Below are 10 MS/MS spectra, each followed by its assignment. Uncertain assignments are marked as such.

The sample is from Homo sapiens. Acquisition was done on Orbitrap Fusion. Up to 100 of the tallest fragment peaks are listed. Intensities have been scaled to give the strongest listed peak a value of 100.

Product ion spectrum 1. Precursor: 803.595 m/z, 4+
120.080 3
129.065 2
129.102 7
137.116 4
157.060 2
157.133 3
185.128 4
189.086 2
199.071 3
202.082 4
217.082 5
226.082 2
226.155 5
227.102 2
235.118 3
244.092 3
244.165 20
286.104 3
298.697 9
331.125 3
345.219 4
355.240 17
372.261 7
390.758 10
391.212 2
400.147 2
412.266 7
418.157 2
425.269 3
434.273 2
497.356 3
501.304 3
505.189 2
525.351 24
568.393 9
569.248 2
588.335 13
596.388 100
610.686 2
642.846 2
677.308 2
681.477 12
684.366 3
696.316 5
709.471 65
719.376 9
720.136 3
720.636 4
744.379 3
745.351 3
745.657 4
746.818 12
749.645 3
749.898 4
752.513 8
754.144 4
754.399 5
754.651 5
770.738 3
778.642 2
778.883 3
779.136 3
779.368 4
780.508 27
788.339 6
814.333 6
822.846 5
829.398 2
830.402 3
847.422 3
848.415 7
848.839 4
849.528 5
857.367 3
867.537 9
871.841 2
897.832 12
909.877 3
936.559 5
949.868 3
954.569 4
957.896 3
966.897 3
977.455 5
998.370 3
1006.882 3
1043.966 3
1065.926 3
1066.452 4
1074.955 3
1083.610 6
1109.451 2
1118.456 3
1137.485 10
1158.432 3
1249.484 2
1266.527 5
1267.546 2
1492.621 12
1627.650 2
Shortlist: {"RLAALALASSENSSS[+79.9663]T[+79.9663]PEEC[+57.0215]EEMSEKPK": 0.65, "RLAALALASSENSS[+79.9663]ST[+79.9663]PEEC[+57.0215]EEMSEKPK": 0.20, "RLAALALASSENS[+79.9663]SST[+79.9663]PEEC[+57.0215]EEMSEKPK": 0.10}
Peak labels, assuming the first:
244.165,y2
372.261,y3
501.304,y4
588.335,y5
719.376,y6
848.415,y7
977.455,y8
1137.485,y9
569.248,y9²⁺
1266.527,y10
1492.621,y12
746.818,y12²⁺
412.266,b4
525.351,b5
596.388,b6
298.697,b6²⁺
709.471,b7
355.240,b7²⁺
780.508,b8
390.758,b8²⁺
867.537,b9
434.273,b9²⁺
954.569,b10
1083.610,b11
642.846,b13²⁺
129.102,y1-H2O
226.155,y2-H2O
830.402,y7-H2O
788.339,y13-H3PO4²⁺
871.841,y14-H3PO4²⁺
849.528,b9-H2O
425.269,b9-H2O²⁺
936.559,b10-H2O
1109.451,b20-NH3²⁺
497.356,a5
568.393,a6
681.477,a7
752.513,a8
157.133,internal LA-CO
185.128,internal LA
189.086,internal SE-CO
199.071,internal SE-H2O
202.082,internal NS
217.082,internal SE
226.082,internal EN-H2O
227.102,internal PE
244.092,internal EN
331.125,internal SEN
418.157,internal SSEN
1267.546,y10 iso1

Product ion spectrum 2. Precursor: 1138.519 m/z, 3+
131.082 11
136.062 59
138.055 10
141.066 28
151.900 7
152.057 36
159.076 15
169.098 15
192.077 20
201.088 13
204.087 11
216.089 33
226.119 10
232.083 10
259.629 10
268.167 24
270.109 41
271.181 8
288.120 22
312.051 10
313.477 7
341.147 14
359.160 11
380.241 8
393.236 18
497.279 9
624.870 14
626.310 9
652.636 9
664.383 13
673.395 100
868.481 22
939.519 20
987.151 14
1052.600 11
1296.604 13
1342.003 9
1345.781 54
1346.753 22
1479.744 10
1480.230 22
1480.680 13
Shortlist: not identified

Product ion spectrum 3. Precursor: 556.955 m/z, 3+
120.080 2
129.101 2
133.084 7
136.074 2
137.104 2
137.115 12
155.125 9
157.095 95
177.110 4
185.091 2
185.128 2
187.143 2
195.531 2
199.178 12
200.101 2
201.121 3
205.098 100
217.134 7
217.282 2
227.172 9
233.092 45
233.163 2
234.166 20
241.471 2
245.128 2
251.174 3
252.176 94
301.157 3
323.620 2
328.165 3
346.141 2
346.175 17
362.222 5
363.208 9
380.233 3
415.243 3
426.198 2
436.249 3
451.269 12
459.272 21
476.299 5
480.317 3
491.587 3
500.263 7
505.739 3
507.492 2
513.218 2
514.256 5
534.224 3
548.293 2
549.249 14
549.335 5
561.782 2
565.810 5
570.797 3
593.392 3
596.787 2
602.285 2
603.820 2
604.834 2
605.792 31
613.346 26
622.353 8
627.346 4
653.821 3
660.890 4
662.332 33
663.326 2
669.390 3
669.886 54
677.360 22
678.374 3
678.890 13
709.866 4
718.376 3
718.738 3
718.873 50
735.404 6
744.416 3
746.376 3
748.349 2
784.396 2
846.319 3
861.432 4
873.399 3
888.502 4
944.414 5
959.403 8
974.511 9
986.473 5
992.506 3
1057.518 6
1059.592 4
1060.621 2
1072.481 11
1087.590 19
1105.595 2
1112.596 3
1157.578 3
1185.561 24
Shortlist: {"TMLLLSR[+10.0083]S[+79.9663]PEAQPK[+8.0142]": 0.90, "TMLLLS[+79.9663]R[+10.0083]SPEAQPK[+8.0142]": 0.10}
Peak labels, assuming the first:
155.125,y1
252.176,y2
380.233,y3
451.269,y4
677.360,y6
505.739,y8²⁺
549.249,y9²⁺
605.792,y10²⁺
662.332,y11²⁺
718.873,y12²⁺
784.396,y13²⁺
233.092,b2
346.175,b3
137.115,y1-H2O
234.166,y2-H2O
362.222,y3-H2O
363.208,y3-NH3
746.376,y7-H3PO4
500.263,y9-H3PO4²⁺
1112.596,y10-H3PO4
596.787,y10-H2O²⁺
613.346,y11-H3PO4²⁺
653.821,y11-NH3²⁺
669.886,y12-H3PO4²⁺
709.866,y12-H2O²⁺
735.404,y13-H3PO4²⁺
328.165,b3-H2O
205.098,a2
199.178,internal LL-CO
200.101,internal AQ
201.121,internal LS
217.134,internal ML-CO
227.172,internal LL
245.128,internal ML
426.198,internal PEAQ
480.317,internal LLSR[+10.0083]
534.224,internal LSR[+10.0083]S[+79.9663]
678.374,y6 iso1

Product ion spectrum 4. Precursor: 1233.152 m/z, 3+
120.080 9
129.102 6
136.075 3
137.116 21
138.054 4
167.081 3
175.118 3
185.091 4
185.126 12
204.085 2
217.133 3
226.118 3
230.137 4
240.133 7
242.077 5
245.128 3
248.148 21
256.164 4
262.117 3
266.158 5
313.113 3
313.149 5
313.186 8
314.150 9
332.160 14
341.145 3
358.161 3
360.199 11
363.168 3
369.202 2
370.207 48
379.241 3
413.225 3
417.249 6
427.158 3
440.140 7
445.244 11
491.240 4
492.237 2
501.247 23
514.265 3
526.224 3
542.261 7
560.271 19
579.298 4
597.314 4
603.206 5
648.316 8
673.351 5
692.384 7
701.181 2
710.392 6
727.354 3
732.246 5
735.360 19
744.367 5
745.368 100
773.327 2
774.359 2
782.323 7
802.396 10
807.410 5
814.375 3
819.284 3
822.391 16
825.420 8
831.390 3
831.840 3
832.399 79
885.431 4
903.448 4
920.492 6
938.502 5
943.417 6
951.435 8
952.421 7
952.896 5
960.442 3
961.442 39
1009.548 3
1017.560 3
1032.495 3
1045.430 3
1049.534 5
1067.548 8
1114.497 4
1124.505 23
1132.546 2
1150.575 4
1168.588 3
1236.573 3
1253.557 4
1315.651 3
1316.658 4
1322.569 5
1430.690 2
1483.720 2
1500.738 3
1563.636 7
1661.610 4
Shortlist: {"EK[+8.0142]PSFIDLETFNAGS[+79.9663]DVGS[+79.9663]DS[+79.9663]EYESPFMGGAR[+10.0083]": 0.99}
Peak labels:
185.126,y1
256.164,y2
313.186,y3
370.207,y4
501.247,y5
648.316,y6
745.368,y7
832.399,y8
961.442,y9
1124.505,y10
1253.557,y11
266.158,b2
597.314,b5
710.392,b6
825.420,b7
938.502,b8
1067.548,b9
1168.588,b10
1315.651,b11
1500.738,b13
943.417,y9-H2O
1322.569,y12-H3PO4
1661.610,y15-H3PO4
248.148,b2-H2O
579.298,b5-H2O
692.384,b6-H2O
807.410,b7-H2O
920.492,b8-H2O
1049.534,b9-H2O
1150.575,b10-H2O
1483.720,b13-NH3
167.081,internal PS-H2O
185.091,internal PS
217.133,internal PF-CO
245.128,internal PF
262.117,internal FN
314.150,internal PSF-H2O
332.160,internal PSF
358.161,internal DLE
363.168,internal TFN
445.244,internal PSFI
560.271,internal PSFID
673.351,internal PSFIDL
120.080,imm. F
136.075,imm. Y
1316.658,b11 iso1

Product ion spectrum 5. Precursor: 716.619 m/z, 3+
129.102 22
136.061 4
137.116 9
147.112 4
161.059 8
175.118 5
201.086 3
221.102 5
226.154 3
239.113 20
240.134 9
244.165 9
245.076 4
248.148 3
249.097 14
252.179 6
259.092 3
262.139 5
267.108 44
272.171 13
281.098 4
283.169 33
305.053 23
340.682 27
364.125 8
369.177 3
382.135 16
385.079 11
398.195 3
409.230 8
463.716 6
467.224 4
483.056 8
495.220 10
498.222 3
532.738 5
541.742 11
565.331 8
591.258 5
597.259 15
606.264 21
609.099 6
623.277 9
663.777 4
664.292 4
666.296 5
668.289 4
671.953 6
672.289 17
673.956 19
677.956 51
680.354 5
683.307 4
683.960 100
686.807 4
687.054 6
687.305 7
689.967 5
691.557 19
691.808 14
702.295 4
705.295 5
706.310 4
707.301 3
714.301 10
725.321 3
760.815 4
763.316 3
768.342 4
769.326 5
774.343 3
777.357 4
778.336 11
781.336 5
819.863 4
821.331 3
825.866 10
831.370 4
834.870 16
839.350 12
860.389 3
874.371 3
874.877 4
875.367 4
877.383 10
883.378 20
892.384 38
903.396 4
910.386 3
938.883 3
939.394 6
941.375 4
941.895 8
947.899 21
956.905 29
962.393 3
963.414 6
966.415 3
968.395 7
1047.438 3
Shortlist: {"HEDLQTDESS[+79.9663]MDDRHPR": 0.75, "HEDLQTDES[+79.9663]SMDDRHPR": 0.25}
Peak labels, assuming the first:
175.118,y1
272.171,y2
409.230,y3
565.331,y4
283.169,y4²⁺
680.354,y5
340.682,y5²⁺
398.195,y6²⁺
463.716,y7²⁺
941.375,y15²⁺
267.108,b2
382.135,b3
495.220,b4
623.277,b5
839.350,b7
968.395,b8
498.222,y8-H3PO4²⁺
541.742,y9-H3PO4²⁺
663.777,y11-H3PO4²⁺
714.301,y12-H3PO4²⁺
834.870,y14-H3PO4²⁺
892.384,y15-H3PO4²⁺
956.905,y16-H3PO4²⁺
249.097,b2-H2O
364.125,b3-H2O
706.310,b6-H2O
707.301,b6-NH3
239.113,a2
467.224,a4
683.960,precursor-H3PO4³⁺
245.076,internal ED

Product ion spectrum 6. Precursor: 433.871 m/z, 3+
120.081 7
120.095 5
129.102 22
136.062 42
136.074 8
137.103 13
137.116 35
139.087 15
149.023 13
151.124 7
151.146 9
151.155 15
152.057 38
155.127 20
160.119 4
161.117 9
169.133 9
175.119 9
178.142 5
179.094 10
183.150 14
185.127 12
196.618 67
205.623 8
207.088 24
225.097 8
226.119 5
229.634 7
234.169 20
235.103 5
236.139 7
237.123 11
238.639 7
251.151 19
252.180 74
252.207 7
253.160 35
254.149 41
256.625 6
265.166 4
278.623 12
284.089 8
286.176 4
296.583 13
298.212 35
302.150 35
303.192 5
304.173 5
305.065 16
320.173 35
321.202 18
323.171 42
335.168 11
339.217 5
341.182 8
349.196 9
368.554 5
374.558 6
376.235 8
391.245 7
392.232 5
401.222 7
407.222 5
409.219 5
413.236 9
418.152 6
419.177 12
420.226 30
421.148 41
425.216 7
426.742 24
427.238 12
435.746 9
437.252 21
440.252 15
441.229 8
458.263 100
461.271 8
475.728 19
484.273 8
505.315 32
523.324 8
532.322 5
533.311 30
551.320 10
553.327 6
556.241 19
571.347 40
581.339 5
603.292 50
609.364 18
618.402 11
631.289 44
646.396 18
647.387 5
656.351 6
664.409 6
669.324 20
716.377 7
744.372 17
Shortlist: {"SR[+10.0083]S[+79.9663]PIIHS[+79.9663]PK[+8.0142]": 0.98}
Peak labels:
155.127,y1
252.180,y2
419.177,y3
556.241,y4
278.623,y4²⁺
669.324,y5
335.168,y5²⁺
254.149,b2
421.148,b3
631.289,b5
744.372,b6
137.116,y1-H2O
234.169,y2-H2O
321.202,y3-H3PO4
458.263,y4-H3PO4
229.634,y4-H3PO4²⁺
571.347,y5-H3PO4
286.176,y5-H3PO4²⁺
391.245,y7-H3PO4²⁺
236.139,b2-H2O
237.123,b2-NH3
323.171,b3-H3PO4
420.226,b4-H3PO4
533.311,b5-H3PO4
646.396,b6-H3PO4
392.232,b7-H3PO4²⁺
475.728,b8-H3PO4²⁺
603.292,a5
716.377,a6
418.152,internal IHS[+79.9663]

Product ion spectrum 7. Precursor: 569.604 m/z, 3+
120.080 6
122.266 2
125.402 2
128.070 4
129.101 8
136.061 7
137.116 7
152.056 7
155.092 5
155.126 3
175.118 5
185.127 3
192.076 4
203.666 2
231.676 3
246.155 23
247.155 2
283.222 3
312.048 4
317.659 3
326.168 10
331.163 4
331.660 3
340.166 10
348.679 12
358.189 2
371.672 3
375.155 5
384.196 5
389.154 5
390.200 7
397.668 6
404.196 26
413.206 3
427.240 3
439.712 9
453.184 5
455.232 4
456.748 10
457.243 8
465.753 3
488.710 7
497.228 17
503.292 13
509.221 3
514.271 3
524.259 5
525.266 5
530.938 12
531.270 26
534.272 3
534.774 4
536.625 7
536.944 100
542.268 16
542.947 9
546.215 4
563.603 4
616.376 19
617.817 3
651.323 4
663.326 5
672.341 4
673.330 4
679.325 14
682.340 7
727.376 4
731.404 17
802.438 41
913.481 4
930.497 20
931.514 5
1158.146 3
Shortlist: {"RSAS[+79.9663]ASHQADIKEAR": 0.55, "RS[+79.9663]ASASHQADIKEAR": 0.35, "RSASAS[+79.9663]HQADIKEAR": 0.05}
Peak labels, assuming the first:
175.118,y1
246.155,y2
503.292,y4
616.376,y5
731.404,y6
802.438,y7
930.497,y8
465.753,y8²⁺
389.154,b7²⁺
453.184,b8²⁺
546.215,b10²⁺
456.748,y8-H2O²⁺
457.243,y8-NH3²⁺
384.196,b4-H3PO4
455.232,b5-H3PO4
542.268,b6-H3PO4
679.325,b7-H3PO4
340.166,b7-H3PO4²⁺
404.196,b8-H3PO4²⁺
439.712,b9-H3PO4²⁺
497.228,b10-H3PO4²⁺
617.817,b12-H3PO4²⁺
682.340,b13-H3PO4²⁺
536.944,precursor-H3PO4³⁺
563.603,precursor-H2O³⁺
247.155,y2 iso1
931.514,y8 iso1

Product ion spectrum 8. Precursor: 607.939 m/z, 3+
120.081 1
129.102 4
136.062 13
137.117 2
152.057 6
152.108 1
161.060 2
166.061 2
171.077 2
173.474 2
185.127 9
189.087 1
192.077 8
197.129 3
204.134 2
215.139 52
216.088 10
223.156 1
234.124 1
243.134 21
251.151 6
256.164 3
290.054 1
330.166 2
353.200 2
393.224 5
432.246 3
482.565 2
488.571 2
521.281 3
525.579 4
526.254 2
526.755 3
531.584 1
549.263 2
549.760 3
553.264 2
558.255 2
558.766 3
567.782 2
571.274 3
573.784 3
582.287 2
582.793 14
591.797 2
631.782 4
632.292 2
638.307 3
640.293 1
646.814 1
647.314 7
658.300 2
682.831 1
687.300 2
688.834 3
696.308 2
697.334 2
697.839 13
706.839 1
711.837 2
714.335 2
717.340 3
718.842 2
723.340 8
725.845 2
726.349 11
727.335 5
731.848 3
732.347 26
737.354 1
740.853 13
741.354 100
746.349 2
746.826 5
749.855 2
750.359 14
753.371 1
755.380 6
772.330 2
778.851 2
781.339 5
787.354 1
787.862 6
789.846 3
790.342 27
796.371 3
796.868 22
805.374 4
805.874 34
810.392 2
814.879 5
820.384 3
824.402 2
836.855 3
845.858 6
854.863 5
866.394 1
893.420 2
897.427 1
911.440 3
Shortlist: {"LESTES[+79.9663]R[+10.0083]SSFSQHAR[+10.0083]": 0.45, "LESTESR[+10.0083]SS[+79.9663]FSQHAR[+10.0083]": 0.40, "LESTESR[+10.0083]S[+79.9663]SFSQHAR[+10.0083]": 0.10}
Peak labels, assuming the first:
185.127,y1
256.164,y2
393.224,y3
521.281,y4
755.380,y6
631.782,y10²⁺
696.308,y11²⁺
746.826,y12²⁺
790.342,y13²⁺
854.863,y14²⁺
243.134,b2
330.166,b3
824.402,y7-H2O
911.440,y8-H2O
582.793,y10-H3PO4²⁺
647.314,y11-H3PO4²⁺
687.300,y11-H2O²⁺
697.839,y12-H3PO4²⁺
741.354,y13-H3PO4²⁺
781.339,y13-H2O²⁺
805.874,y14-H3PO4²⁺
845.858,y14-H2O²⁺
558.766,b10-H3PO4²⁺
215.139,a2
171.077,internal ST-H2O
189.087,internal ST
120.081,imm. F
632.292,y10²⁺ iso1

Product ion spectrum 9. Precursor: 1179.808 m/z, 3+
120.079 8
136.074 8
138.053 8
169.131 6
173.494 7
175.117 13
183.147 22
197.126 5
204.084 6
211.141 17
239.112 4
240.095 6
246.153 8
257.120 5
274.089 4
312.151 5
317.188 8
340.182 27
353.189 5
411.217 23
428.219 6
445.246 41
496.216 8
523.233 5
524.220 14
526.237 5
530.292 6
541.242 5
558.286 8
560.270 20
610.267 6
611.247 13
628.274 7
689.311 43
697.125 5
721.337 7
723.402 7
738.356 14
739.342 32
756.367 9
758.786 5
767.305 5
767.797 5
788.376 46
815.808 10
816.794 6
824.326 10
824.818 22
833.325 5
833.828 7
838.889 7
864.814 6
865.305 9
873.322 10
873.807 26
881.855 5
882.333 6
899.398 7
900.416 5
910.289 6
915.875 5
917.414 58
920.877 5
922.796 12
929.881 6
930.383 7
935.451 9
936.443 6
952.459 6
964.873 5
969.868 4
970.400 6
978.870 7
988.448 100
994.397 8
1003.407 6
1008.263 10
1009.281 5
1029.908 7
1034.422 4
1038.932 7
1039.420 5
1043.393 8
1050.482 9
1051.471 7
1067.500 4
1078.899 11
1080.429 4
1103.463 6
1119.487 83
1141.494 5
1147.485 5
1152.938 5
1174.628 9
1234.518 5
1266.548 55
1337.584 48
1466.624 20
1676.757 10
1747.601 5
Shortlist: {"QQFHSKPVDS[+79.9663]DS[+79.9663]DDDPLEAFMAEVEDQAAR": 0.99}
Peak labels:
175.117,y1
246.153,y2
317.188,y3
445.246,y4
560.270,y5
689.311,y6
788.376,y7
917.414,y8
988.448,y9
1119.487,y10
1266.548,y11
1337.584,y12
1466.624,y13
1676.757,y15
838.889,y15²⁺
257.120,b2
541.242,b4
628.274,b5
756.367,b6
952.459,b8
1067.500,b9
1234.518,b10
758.786,b12²⁺
873.807,b14²⁺
428.219,y4-NH3
899.398,y8-H2O
900.416,y8-NH3
1103.463,y20-H3PO4²⁺
239.112,b2-H2O
240.095,b2-NH3
523.233,b4-H2O
524.220,b4-NH3
610.267,b5-H2O
611.247,b5-NH3
738.356,b6-H2O
739.342,b6-NH3
935.451,b8-NH3
1050.482,b9-NH3
767.305,b13-H3PO4²⁺
824.818,b14-H3PO4²⁺
882.333,b15-H3PO4²⁺
922.796,b15-NH3²⁺
169.131,internal PV-CO
183.147,internal PL-CO
197.126,internal PV
211.141,internal PL
312.151,internal PVD
340.182,internal PLE
353.189,internal HSK
411.217,internal PLEA
558.286,internal PLEAF
120.079,imm. F
767.797,b13-H3PO4²⁺ iso1
936.443,b8-NH3 iso1
1051.471,b9-NH3 iso1

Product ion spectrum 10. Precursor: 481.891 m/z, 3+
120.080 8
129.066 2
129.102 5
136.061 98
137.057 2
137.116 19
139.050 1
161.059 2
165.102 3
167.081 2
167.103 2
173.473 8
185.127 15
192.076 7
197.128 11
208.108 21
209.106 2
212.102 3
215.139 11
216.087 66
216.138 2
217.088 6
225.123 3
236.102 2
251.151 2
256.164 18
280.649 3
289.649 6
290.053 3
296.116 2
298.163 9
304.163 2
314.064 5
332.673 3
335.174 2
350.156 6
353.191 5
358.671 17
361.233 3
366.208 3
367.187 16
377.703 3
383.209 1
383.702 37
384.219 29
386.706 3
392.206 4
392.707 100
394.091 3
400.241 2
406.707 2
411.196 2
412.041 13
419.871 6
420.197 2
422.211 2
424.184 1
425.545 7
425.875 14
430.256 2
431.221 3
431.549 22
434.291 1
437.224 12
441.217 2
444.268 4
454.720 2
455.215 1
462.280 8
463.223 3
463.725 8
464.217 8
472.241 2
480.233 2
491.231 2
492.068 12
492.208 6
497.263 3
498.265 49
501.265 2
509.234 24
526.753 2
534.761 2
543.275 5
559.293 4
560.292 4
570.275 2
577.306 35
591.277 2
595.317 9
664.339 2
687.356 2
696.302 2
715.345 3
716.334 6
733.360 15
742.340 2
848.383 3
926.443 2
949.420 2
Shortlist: no confident match